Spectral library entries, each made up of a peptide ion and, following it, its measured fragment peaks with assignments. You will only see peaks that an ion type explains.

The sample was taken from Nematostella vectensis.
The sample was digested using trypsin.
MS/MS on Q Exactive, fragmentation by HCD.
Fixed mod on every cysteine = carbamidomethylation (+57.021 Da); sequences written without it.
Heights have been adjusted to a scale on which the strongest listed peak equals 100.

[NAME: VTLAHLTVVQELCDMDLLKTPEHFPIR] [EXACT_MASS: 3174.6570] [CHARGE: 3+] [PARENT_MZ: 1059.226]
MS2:
223.155 / 7 internal HL-CO
251.149 / 16 internal HL
296.197 / 28 b_3-H2O+
314.206 / 7 b_3+
322.189 / 11 internal LAH
385.253 / 35 y_3+
494.308 / 28 a_5+
504.291 / 6 b_5-H2O+
522.130 / 7 internal CDMD
522.306 / 41 b_5+
532.323 / 16 y_4+
562.815 / 14 y_9++
596.343 / 12 b_11++
607.389 / 14 a_6+
617.376 / 13 b_6-H2O+
635.388 / 57 b_6+
669.385 / 23 y_5+
675.894 / 21 y_11++
718.422 / 16 b_7-H2O+
798.929 / 19 y_13++
817.491 / 22 b_8-H2O+
835.508 / 21 b_8+
895.477 / 100 y_7+
913.435 / 6 b_16++
934.566 / 25 b_9+
993.011 / 12 y_16++
996.526 / 81 y_8+
1053.232 / 26 precursor-H2O+++
1062.631 / 7 b_10+
1113.049 / 19 y_18-NH3++
1121.548 / 14 y_18++
1124.624 / 53 y_9+
1141.100 / 6 b_20++
1171.086 / 35 y_19++
1191.666 / 13 b_11+
1220.636 / 27 y_20++
1237.717 / 23 y_10+
1271.150 / 93 y_21++
1304.764 / 6 b_12+
1327.696 / 46 y_22++
1350.797 / 7 y_11+
1396.194 / 30 b_24++
1431.736 / 7 y_24++
1432.227 / 13 y_24++ 13C
1825.872 / 7 b_16+
1938.963 / 6 b_17+
//
Estimated probability: 99%

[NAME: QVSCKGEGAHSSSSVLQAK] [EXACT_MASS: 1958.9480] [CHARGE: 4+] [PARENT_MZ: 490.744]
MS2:
147.076 / 4 internal SS-CO
147.113 / 32 y_1+
157.061 / 10 internal SS-H2O
175.071 / 10 internal SS
200.139 / 41 a_2+
201.124 / 5 y_2-NH3+
210.124 / 16 b_2-H2O+
211.108 / 10 b_2-NH3+
218.150 / 58 y_2+
230.149 / 9 y_4++
242.150 / 24 internal LQ
244.093 / 8 internal GEG
248.069 / 16 internal SC
289.132 / 4 internal CK
297.156 / 5 b_3-H2O+
313.187 / 5 internal LQA
315.165 / 10 b_3+
328.197 / 27 y_3-H2O+
329.181 / 33 y_3-NH3+
346.208 / 26 y_3+
457.187 / 11 b_4-H2O+
459.292 / 100 y_4+
486.242 / 35 precursor-H2O++++
486.491 / 19 precursor-NH3++++
513.271 / 5 y_10-H2O++
518.737 / 27 b_10-H2O++
519.228 / 21 b_10-NH3++
522.279 / 16 y_10++
558.363 / 23 y_5+
562.742 / 16 b_11-NH3++
578.283 / 43 y_17+++
585.275 / 9 b_5-H2O+
606.256 / 5 b_12-NH3++
611.303 / 5 y_18+++
645.392 / 24 y_6+
649.776 / 11 b_13-NH3++
679.339 / 38 y_14++
692.801 / 11 b_14-H2O++
693.297 / 13 b_14-NH3++
732.425 / 30 y_7+
742.332 / 5 b_15-H2O++
819.453 / 21 y_8+
906.488 / 29 y_9+
//
Estimated probability: 99%

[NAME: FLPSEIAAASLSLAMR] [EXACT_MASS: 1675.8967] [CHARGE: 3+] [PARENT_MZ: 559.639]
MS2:
120.081 / 67 imm F
173.128 / 13 internal SL-CO
175.119 / 8 y_1+
201.124 / 10 internal SL
233.165 / 83 a_2+
243.134 / 8 internal EI
261.160 / 12 b_2+
296.124 / 9 internal PSE-H2O
314.133 / 11 internal PSE
377.195 / 13 y_3+
427.217 / 12 internal LPSE
490.282 / 30 y_4+
569.296 / 12 internal PSEIAA
577.314 / 100 y_5+
690.395 / 10 y_6+
777.428 / 34 y_7+
848.464 / 12 y_8+
919.505 / 16 y_9+
990.543 / 9 y_10+
//
Estimated probability: 99%

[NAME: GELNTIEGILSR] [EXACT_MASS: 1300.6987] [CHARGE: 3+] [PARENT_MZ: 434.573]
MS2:
102.055 / 41 imm E
143.118 / 17 internal GI-CO
158.092 / 6 y_1-NH3+
159.076 / 35 a_2+
171.113 / 3 internal GI
175.119 / 31 y_1+
187.071 / 38 b_2+
187.144 / 7 internal TI-CO
188.121 / 3 y_3++
197.128 / 3 internal TI-H2O
198.086 / 4 internal NT-H2O
215.137 / 3 internal TI
216.098 / 18 internal NT
228.134 / 18 internal LN
244.663 / 4 y_4++
245.123 / 12 y_2-NH3+
262.152 / 40 y_2+
300.155 / 11 b_3+
329.181 / 16 y_6-NH3++
357.222 / 4 y_3-H2O+
358.207 / 5 y_3-NH3+
375.235 / 79 y_3+
488.319 / 14 y_4+
497.235 / 11 b_5-H2O+
498.220 / 12 b_5-NH3+
515.248 / 25 b_5+
545.341 / 80 y_5+
656.371 / 19 y_6-H2O+
674.383 / 100 y_6+
787.462 / 4 y_7+
888.512 / 4 y_8+
//
Estimated probability: 99%

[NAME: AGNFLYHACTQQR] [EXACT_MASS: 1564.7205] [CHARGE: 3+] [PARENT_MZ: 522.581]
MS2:
110.071 / 37 imm H
120.081 / 39 imm F
129.066 / 30 b_2+
136.076 / 74 imm Y
158.092 / 10 y_1-NH3+
175.119 / 100 y_1+
243.109 / 21 b_3+
319.139 / 12 internal GNF
375.202 / 10 internal NFL
414.214 / 12 y_3-NH3+
450.709 / 85 y_7++
532.234 / 49 y_8++
588.782 / 42 y_9++
662.321 / 43 y_10++
692.313 / 31 y_5+
710.823 / 13 y_11-NH3++
719.334 / 14 y_11++
739.337 / 23 y_12-NH3++
747.847 / 28 y_12++
763.349 / 70 y_6+
900.411 / 40 y_7+
1063.477 / 25 y_8+
//
Estimated probability: 99%